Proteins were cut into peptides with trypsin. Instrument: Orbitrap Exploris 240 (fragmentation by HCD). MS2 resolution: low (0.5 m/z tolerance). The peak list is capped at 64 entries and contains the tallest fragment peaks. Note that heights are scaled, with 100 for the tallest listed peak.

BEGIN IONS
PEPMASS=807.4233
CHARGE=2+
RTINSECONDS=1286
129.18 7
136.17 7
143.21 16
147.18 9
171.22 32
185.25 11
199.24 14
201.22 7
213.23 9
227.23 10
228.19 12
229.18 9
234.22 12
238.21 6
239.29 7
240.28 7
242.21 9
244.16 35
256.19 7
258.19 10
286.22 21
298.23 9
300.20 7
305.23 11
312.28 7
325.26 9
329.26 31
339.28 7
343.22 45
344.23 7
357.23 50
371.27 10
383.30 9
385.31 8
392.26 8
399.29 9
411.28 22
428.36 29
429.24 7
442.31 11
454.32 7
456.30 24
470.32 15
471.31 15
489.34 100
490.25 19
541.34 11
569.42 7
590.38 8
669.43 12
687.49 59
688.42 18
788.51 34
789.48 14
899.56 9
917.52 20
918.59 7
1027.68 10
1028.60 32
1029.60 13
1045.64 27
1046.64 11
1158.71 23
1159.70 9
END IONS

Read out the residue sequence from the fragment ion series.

The precursor at m/z 807.4233 with charge 2+ has a neutral mass of 1612.832 Da.

Here is the y series, read from the C-terminus and starting from water plus a proton (19.018):
y1 147.18: +128.16 = K/Q
y2 234.22: +87.04 = S
y3 305.23: +71.01 = A
y4 392.26: +87.03 = S
y5 489.34: +97.08 = P
y6 590.38: +101.04 = T
y7 687.49: +97.11 = P
y8 788.51: +101.02 = T
y9 917.52: +129.01 = E
y10 1045.64: +128.12 = K/Q
y11 1158.71: +113.07 = L/I
Last y ion to MH+: 455.13 = a gap (residues unknown)

With a proton (1.007) as the starting point, the b ladder from the N-terminus reads:
b2 171.22: +170.21 = a gap that could be A + V, or G + L/I
b3 228.19: +56.97 = G
b4 343.22: +115.03 = D
b5 456.30: +113.08 = L/I
b6 569.42: +113.12 = L/I

Putting the steps together: <gap 170.21>GDLL(K/Q)ETPTPSAS(K/Q). This is not a full sequence. Mass does not tell L from I, so L stands for either.

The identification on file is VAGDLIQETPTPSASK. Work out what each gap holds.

The gap of 170.21 is VA, calculated 170.106.
Calculated mass 1612.831 Da; observed 1612.832 Da.

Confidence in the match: confident, 99%
Ion assignments: y1-H2O = 129.18 | a2 = 143.21 | y1 = 147.18 | b2 = 171.22 | b3 = 228.19 | y2 = 234.22 | y3 = 305.23 | b4-H2O = 325.26 | b4 = 343.22 | y4 = 392.26 | a5 = 428.36 | b5 = 456.30 | y5 = 489.34 | y5 iso1 = 490.25 | a6 = 541.34 | b6 = 569.42 | y6 = 590.38 | a7 or y7-H2O = 669.43 | y7 = 687.49 | y7 iso1 = 688.42 | y8 = 788.51 | y8 iso1 = 789.48 | y9-H2O or a9 = 899.56 | y9 = 917.52 | y9 iso1 = 918.59 | y10-NH3 = 1028.60 | y10-NH3 iso1 = 1029.60 | y10 = 1045.64 | y10 iso1 = 1046.64 | y11 = 1158.71 | y11 iso1 = 1159.70